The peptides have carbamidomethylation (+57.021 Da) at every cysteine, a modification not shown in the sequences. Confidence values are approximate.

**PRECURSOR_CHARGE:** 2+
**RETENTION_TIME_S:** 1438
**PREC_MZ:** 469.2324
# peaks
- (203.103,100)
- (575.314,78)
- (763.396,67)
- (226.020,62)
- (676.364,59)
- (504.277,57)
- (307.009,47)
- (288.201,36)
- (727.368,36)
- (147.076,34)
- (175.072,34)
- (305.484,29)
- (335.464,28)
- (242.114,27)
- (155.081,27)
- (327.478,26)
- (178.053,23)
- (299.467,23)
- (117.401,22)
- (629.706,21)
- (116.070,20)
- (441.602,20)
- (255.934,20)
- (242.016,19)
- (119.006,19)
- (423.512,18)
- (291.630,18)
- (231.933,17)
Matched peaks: 288.201 y2 +IR, 504.277 y4 +SE, 575.314 y5 +A, 676.364 y6 +T, 763.396 y7 +S, 175.072 b2 +SS, 147.076 a2
Candidate sequences:
#1 SSSTASEIR	confident
Monoisotopic mass: 936.4512 Da
Precursor error: -1.1 ppm
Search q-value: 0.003
Measured neutral mass: 936.450 Da
Residues whose order the peaks leave open: S6-E7, I8-R9

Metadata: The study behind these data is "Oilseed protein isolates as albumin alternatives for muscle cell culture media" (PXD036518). Conditions of this sample: organism: Brassica napus; material: rapeseed protein isolate; extract: alkaline extraction, acid precipitation, soluble at pH 7.2, ultrafiltration 3 kDa. Digestion: trypsin. Setup: Orbitrap Exploris 480, HCD.